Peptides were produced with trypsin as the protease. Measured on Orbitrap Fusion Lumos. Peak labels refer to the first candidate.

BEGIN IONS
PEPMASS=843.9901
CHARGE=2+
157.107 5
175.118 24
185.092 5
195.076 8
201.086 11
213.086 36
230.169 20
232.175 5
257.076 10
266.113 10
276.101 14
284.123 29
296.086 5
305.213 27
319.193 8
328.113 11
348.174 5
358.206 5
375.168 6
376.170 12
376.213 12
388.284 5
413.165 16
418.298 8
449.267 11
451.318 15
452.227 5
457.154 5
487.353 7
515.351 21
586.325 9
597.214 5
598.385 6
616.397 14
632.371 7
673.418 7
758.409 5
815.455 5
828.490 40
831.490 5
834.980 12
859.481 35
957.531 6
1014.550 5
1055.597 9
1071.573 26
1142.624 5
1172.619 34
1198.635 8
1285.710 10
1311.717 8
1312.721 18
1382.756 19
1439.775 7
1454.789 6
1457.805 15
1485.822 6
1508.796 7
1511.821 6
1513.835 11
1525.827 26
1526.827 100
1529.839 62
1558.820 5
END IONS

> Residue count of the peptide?
The peptide is 14 residues long.

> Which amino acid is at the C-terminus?
Arginine (R)

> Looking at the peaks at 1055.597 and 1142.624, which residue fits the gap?
Measured gap 87.027 versus residue mass 87.032: a match to serine (S).

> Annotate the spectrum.
y1 +R = 175.118 | y6 = 632.371 | y8 +PV = 828.490 | y9 +E = 957.531 | y10 +G = 1014.550 | y11 +G = 1071.573 | y12 +T = 1172.619 | y13 +L = 1285.710 | b2 +(+304.21)-PL = 515.351 | b3 +T = 616.397 | b4 +G = 673.418 | b6 +GE = 859.481 | b8 +PV = 1055.597 | b9 +S = 1142.624 | b11 +LG = 1312.721 | y1-H2O = 157.107 | y3-NH3 = 358.206 | b3-H2O = 598.385 | a2 = 487.353 | a6 = 831.490 | p-H2O++ = 834.980 | internal-GEP-H2O = 266.113 | internal-GEP = 284.123 | whole tag = 305.213

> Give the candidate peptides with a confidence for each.
#1 (+304.21)-PLTGGEPVSLGSLR: 99%

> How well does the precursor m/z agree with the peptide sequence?
Theoretical m/z 843.9891; mass error +1.2 ppm.

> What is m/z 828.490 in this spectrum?
At m/z 828.490: y8, corresponding to the last 8 residues (PVSLGSLR), charge 1+.

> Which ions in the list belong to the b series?
b2, b3, b4, b6, b8, b9 and b11.

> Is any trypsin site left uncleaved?
None present.